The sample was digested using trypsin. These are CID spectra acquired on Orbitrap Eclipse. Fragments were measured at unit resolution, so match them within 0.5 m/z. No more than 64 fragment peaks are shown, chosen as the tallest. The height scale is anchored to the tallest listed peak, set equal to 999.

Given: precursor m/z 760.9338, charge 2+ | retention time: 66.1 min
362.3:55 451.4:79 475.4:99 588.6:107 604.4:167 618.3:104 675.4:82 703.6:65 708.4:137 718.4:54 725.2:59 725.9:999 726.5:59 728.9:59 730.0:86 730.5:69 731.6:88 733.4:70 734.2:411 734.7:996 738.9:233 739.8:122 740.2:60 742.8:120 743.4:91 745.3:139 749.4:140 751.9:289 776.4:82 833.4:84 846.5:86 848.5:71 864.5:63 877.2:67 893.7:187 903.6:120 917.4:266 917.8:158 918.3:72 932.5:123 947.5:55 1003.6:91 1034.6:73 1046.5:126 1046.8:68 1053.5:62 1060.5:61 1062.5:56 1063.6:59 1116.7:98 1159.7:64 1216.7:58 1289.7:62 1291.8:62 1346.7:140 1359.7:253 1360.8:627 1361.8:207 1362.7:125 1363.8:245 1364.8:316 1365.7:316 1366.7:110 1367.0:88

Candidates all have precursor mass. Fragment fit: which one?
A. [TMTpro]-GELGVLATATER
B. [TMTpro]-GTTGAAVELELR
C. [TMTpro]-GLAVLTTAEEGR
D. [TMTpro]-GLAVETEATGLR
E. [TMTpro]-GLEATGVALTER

E
How many b and y ions does each candidate match? 6 for A, 3 for B, 6 for C, 5 for D and 15 for E.

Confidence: 99%
What each peak is:
* 362.3 = b1
* 475.4 = b2
* 604.4 = b3
* 675.4 = b4
* 745.3 = y7
* 751.9 = parent-18(2+)
* 776.4 = b5
* 833.4 = b6
* 846.5 = y8
* 917.4 = y9
* 932.5 = b7
* 1003.6 = b8
* 1046.5 = y10
* 1116.7 = b9
* 1159.7 = y11
* 1346.7 = b11